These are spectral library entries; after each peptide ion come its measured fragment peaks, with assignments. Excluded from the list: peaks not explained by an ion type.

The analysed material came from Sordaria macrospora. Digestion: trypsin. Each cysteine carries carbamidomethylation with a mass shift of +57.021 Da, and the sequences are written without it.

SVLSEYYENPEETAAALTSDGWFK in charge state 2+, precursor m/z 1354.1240
187.105 | 14 <b2>
201.123 | 7 <internal LS>
217.082 | 5 <internal SE>
293.113 | 14 <internal EY>
294.181 | 15 <y2>
300.192 | 14 <b3>
312.157 | 15 <internal LSE-H2O>
330.165 | 19 <internal LSE>
356.145 | 5 <internal PEE>
362.135 | 7 <internal SEY-H2O>
369.214 | 5 <b4-H2O>
380.146 | 15 <internal SEY>
456.176 | 10 <internal EYY>
480.251 | 19 <y3>
493.227 | 6 <internal LSEY>
498.255 | 20 <b5-H2O>
537.285 | 34 <y4>
543.206 | 5 <internal SEYY>
652.301 | 17 <y5>
661.315 | 19 <b6-H2O>
679.326 | 6 <b6>
739.340 | 32 <y6>
840.390 | 58 <y7>
842.383 | 5 <b7>
953.468 | 41 <y8>
1024.510 | 45 <y9>
1068.462 | 4 <b9-NH3>
1085.459 | 4 <b9>
1095.557 | 24 <y10>
1166.584 | 19 <y11>
1267.633 | 39 <y12>
1396.668 | 15 <y13>
1525.711 | 4 <y14>
1605.745 | 6 <y15-NH3>
1622.761 | 70 <y15>
1623.774 | 100 <y15 13C>
1736.781 | 25 <y16>
1847.811 | 4 <y17-H2O>
1865.847 | 22 <y17>
2028.905 | 22 <y18>
Match confidence: 99%

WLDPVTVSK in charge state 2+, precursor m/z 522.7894
84.081 | 4 <immonium K-NH3>
86.097 | 39 <immonium L/I>
129.102 | 12 <y1-H2O>
147.112 | 8 <y1>
159.092 | 91 <immonium W>
169.134 | 6 <internal PV-CO>
197.128 | 12 <internal PV>
213.087 | 9 <internal DP>
216.134 | 5 <y2-H2O>
234.145 | 19 <y2>
272.175 | 100 <a2>
280.164 | 11 <internal PVT-H2O>
298.176 | 10 <internal PVT>
300.170 | 17 <b2>
312.154 | 7 <internal DPV>
333.212 | 13 <y3>
397.243 | 3 <internal PVTV>
413.199 | 9 <internal DPVT>
415.195 | 3 <b3>
434.261 | 30 <y4>
514.278 | 3 <precursor-NH3^2>
533.328 | 3 <y5>
630.382 | 99 <y6>
727.391 | 7 <y7-H2O>
745.409 | 74 <y7>
858.490 | 23 <y8>
Match confidence: 99%

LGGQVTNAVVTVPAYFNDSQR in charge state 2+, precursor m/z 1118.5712
175.119 | 3 <y1>
243.108 | 4 <internal GGQ>
342.177 | 4 <internal GGQV>
356.192 | 8 <b4>
386.203 | 4 <internal GQVT>
390.209 | 12 <y3>
427.266 | 4 <a5>
438.236 | 2 <b5-NH3>
443.224 | 2 <internal QVTN>
455.260 | 5 <b5>
538.301 | 4 <b6-H2O>
556.307 | 2 <b6>
653.324 | 6 <b7-NH3>
670.349 | 3 <b7>
723.378 | 2 <b8-H2O>
724.365 | 11 <b8-NH3>
741.389 | 10 <b8>
766.343 | 6 <y6>
823.437 | 8 <b9-NH3>
840.459 | 8 <b9>
922.506 | 3 <b10-NH3>
929.414 | 4 <y7>
939.523 | 4 <b10>
1000.447 | 2 <y8>
1080.478 | 6 <y9-NH3>
1097.499 | 100 <y9>
1196.567 | 15 <y10>
1297.613 | 40 <y11>
1379.657 | 2 <y12-NH3>
1396.688 | 43 <y12>
1495.765 | 11 <y13>
1566.788 | 9 <y14>
1680.829 | 6 <y15>
1681.832 | 8 <y15 13C>
1880.934 | 3 <y17>
Match confidence: 99%